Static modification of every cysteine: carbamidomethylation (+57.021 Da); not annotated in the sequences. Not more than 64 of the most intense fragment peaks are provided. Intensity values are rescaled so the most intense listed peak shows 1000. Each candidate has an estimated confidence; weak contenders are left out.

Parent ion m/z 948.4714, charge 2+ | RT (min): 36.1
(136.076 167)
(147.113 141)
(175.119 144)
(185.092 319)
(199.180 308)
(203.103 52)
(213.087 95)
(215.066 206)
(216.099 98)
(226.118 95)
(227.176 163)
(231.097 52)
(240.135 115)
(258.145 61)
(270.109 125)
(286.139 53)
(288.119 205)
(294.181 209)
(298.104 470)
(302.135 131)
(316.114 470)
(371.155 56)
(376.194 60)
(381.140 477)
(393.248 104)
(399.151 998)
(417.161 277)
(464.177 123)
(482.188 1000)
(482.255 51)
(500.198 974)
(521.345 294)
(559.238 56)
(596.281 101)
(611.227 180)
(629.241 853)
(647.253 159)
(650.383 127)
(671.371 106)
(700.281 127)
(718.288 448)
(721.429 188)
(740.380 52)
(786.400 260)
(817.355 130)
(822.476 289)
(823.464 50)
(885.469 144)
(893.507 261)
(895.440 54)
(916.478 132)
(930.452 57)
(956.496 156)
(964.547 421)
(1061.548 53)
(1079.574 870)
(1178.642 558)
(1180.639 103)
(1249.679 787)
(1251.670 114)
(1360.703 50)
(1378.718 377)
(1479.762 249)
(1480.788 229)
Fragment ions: 147.113 (y1) | 185.092 (internal TT-H2O) | 203.103 (internal TT) | 213.087 (internal ET-H2O) | 215.066 (b2) | 231.097 (internal ET) | 240.135 (internal EK-H2O) | 258.145 (internal EK) | 286.139 (internal AVD) | 288.119 (a3) | 294.181 (y2) | 298.104 (b3-H2O) | 302.135 (internal TEA) | 316.114 (b3) | 393.248 (y3) | 399.151 (b4-H2O) | 417.161 (b4) | 500.198 (b5-H2O) | 521.345 (y4) | 629.241 (b6-H2O) | 647.253 (b6) | 650.383 (y5) | 700.281 (b7-H2O) | 718.288 (b7) | 721.429 (y6) | 740.380 (y14²⁺) | 817.355 (b8) | 822.476 (y7) | 893.507 (y8) | 964.547 (y9) | 1061.548 (y10-H2O) | 1079.574 (y10) | 1178.642 (y11) | 1249.679 (y12) | 1360.703 (y13-H2O) | 1378.718 (y13) | 1479.762 (y14)
Rank 1: [+27.9949]-GETTTEAVDAATAEKVFK (probable)
Modifications: formylation on the N-terminus | Calculated mass: 1894.9160 Da | Mass error: +6.5 ppm | Matched intensity: 71% | Bonds covered: 16 of 17 | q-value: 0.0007 | Protein match: Immunoglobulin G-binding protein G (spg, P06654) | Position in protein: 240-257 | Taxon: Streptococcus sp. | Measured neutral mass: 1894.928 Da | Order not fixed by the main ion series: G1-E2

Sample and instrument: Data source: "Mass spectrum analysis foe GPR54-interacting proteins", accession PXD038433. The biological material was derived from Mus musculus. Experimental condition: strain: RAW264.7; material: macrophage cell line whole-cell lysate; time: 20 minutes; extract: anti-Gpr54 immunoprecipitation, on-bead tryptic digest. Proteolysis was carried out with trypsin. These are HCD spectra acquired on Q Exactive.